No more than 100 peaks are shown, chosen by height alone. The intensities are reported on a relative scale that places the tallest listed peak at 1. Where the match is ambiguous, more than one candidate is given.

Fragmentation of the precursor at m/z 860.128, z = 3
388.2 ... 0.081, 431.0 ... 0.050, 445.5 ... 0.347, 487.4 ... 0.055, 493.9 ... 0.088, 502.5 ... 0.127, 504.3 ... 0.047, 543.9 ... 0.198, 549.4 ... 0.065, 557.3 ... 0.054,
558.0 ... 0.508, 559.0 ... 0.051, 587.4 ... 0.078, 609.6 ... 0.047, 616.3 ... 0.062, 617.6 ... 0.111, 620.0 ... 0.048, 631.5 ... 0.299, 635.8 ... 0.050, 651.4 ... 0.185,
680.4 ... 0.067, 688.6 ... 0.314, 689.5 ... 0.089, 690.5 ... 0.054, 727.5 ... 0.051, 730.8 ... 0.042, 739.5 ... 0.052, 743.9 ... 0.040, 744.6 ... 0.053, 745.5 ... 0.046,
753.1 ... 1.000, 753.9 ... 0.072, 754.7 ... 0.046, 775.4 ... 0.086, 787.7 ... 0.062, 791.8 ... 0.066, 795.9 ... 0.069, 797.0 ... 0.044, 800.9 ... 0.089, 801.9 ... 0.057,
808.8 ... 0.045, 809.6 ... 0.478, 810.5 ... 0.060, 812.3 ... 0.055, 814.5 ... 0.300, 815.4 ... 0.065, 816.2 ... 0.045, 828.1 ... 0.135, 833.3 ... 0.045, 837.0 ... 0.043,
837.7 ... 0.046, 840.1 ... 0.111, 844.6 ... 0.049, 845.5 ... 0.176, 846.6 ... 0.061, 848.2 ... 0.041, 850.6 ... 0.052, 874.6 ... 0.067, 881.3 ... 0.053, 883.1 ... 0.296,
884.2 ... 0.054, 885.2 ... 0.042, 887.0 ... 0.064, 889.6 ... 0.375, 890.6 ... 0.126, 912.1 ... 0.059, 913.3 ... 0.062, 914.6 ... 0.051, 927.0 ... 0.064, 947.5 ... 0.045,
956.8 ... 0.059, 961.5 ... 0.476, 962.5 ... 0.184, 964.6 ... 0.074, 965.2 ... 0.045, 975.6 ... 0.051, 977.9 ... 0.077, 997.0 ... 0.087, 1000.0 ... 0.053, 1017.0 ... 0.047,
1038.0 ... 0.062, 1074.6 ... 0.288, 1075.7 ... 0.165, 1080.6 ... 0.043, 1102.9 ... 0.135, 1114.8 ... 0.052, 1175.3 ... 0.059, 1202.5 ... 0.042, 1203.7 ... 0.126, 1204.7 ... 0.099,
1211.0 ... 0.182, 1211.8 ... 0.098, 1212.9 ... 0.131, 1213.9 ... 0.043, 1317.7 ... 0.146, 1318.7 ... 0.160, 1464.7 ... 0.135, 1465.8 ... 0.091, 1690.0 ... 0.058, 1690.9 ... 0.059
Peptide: [TMT6plex]-K[TMT6plex]TSNPQFNEIFYFEVTR
Match probability: 99%
Theoretical neutral mass: 2577.3633 Da; Share of listed intensity explained: 61%; Bonds covered: 13 of 16; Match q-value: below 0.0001; Protein: Ras GTPase-activating protein 2 (RASA2, Q15283); Location: 215-231; Taxon: Homo sapiens; Observed mass: 2577.362 Da
Interpreted peaks: 388.2 is b3^2 | 445.5 is b4^2 | 493.9 is b5^2 | 504.3 is y4 | 558.0 is b6^2 | 587.4 is b1 | 631.5 is b7^2 | 651.4 is y5 | 688.6 is b8^2 or b2 | 753.1 is b9^2 | 775.4 is b3 | 809.6 is b10^2 | 814.5 is y6 | 815.4 is y6 iso1 | 845.5 is y13^2 | 883.1 is b11^2 | 889.6 is b4 | 890.6 is b4 iso1 | 961.5 is y7 | 962.5 is y7 iso1 | 964.6 is b12^2 | 1074.6 is y8 | 1075.7 is y8 iso1 | 1102.9 is b14^2 | 1114.8 is b6 | 1203.7 is y9 | 1204.7 is y9 iso1 | 1317.7 is y10 | 1464.7 is y11 | 1465.8 is y11 iso1 | 1690.0 is y13 | 1690.9 is y13 iso1

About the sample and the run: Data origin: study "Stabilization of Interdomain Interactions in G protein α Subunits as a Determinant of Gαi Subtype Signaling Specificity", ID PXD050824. Sample species: Homo sapiens. Enzymatic digestion was performed using trypsin. Tandem mass spectra were obtained on Orbitrap Fusion by means of CID fragmentation. The fragment scans are low resolution (about ±0.5 m/z).